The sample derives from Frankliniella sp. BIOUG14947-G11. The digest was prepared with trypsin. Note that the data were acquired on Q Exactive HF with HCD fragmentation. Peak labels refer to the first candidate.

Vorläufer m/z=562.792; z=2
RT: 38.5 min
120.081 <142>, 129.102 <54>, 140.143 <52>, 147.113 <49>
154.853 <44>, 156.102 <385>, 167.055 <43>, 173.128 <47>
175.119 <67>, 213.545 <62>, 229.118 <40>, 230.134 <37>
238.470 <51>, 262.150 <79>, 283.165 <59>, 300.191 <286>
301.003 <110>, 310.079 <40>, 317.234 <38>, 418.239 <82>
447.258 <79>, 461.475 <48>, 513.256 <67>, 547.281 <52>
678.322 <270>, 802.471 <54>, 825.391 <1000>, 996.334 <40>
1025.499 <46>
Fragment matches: y(1)+ = 175.119, y(2)+ = 262.150, y(4)+ = 418.239, y(5)+ = 547.281, y(6)+ = 678.322, y(7)+ = 825.391, y(8)+ = 1025.499, y(8)++ = 513.256, b(2)+ = 300.191, b(3)+ = 447.258, b(2)-NH3+ = 283.165, immonium F = 120.081
Peptide: VK[+72.0211]FMEGVSR [good]
Monoisotopic mass: 1123.5696 Da
Matched intensity: 65%
Cleavages seen: 7 of 8
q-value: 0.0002
From protein: 60S acidic ribosomal protein P0 (LOC113202923, A0A6J1RW12)
Residues: 213-221
Precursor neutral mass: 1123.569 Da